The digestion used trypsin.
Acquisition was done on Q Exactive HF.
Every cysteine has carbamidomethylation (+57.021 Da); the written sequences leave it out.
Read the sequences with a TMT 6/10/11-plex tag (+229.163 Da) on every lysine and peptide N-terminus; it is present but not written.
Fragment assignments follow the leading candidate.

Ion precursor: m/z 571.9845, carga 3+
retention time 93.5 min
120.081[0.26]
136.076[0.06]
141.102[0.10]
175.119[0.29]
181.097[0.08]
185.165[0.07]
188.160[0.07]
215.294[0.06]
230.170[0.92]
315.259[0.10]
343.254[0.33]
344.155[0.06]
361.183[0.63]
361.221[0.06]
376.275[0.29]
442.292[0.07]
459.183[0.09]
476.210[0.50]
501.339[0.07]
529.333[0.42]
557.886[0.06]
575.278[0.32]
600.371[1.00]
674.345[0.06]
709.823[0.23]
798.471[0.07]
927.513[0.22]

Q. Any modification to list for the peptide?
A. Yes, the peptide bears deamidation on N10.

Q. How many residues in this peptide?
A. Peptide length = 13 residues.

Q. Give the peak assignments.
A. y1+ (175.119), y3+ (361.183), y3++ (181.097), y4+ (476.210), y5+ (575.278), y6+ (674.345), b1+ (343.254), b2+ (529.333), b3+ (600.371), b5+ (798.471), b6+ (927.513), y3-NH3+ (344.155), y4-NH3+ (459.183), a1+ (315.259), a2+ (501.339), cleaved tag (230.170)

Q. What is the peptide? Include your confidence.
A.
* LWAPTELVVN(deam)GER	99%

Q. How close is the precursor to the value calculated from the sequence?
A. The calculated m/z comes out at 571.9840, for an error of +1.0 ppm.

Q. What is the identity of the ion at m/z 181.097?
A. The signal at m/z 181.097 corresponds to y3++, namely the last 3 residues (GER), charge 2+.